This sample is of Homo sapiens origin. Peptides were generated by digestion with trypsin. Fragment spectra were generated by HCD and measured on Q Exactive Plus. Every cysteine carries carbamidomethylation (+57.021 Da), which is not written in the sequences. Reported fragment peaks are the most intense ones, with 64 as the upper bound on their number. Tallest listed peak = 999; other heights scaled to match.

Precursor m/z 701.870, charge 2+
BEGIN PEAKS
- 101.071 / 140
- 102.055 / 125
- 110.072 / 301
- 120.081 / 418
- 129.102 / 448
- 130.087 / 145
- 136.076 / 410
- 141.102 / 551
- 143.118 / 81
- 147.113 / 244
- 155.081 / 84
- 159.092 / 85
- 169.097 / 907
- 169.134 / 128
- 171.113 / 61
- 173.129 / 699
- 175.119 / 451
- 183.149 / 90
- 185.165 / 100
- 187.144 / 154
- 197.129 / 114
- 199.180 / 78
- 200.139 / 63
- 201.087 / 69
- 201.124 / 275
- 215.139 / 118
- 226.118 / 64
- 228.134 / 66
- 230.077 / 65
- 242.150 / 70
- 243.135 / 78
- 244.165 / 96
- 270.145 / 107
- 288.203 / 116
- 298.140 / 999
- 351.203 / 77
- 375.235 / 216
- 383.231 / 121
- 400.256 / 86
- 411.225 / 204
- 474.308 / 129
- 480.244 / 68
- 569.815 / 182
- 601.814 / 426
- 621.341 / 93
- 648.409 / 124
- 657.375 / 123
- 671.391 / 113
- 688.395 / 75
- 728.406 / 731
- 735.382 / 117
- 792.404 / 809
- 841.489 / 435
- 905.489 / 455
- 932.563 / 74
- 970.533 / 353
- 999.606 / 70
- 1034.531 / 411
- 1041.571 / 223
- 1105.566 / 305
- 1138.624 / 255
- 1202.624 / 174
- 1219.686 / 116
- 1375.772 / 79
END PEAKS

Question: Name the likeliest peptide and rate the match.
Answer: SLPAELGNM[+15.9949]VSLR
ID confidence: almost certain

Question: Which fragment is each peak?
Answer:
175.12 → y1 +R
288.20 → y2 +L
375.24 → y3 +S
474.31 → y4 +V
621.34 → y5 +M[+15.9949]
735.38 → y6 +N
792.40 → y7 +G
905.49 → y8 +L
1034.53 → y9 +E
1105.57 → y10 +A
1202.62 → y11 +P
601.81 → y11++
201.12 → b2 +SL
728.41 → y7-CH4SO
841.49 → y8-CH4SO
970.53 → y9-CH4SO
1041.57 → y10-CH4SO
1138.62 → y11-CH4SO
569.82 → y11-CH4SO++
351.20 → b4-H2O
480.24 → b5-H2O
173.13 → a2
298.14 → PAE internal
411.23 → LPAE internal
102.06 → E immonium

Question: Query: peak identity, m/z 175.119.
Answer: The peak at m/z 175.119 comes from y1, that is, the last residue (R), charge 1+.

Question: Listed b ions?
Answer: b2.

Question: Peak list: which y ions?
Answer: y1, y2, y3, y4, y5, y6, y7, y8, y9, y10 and y11.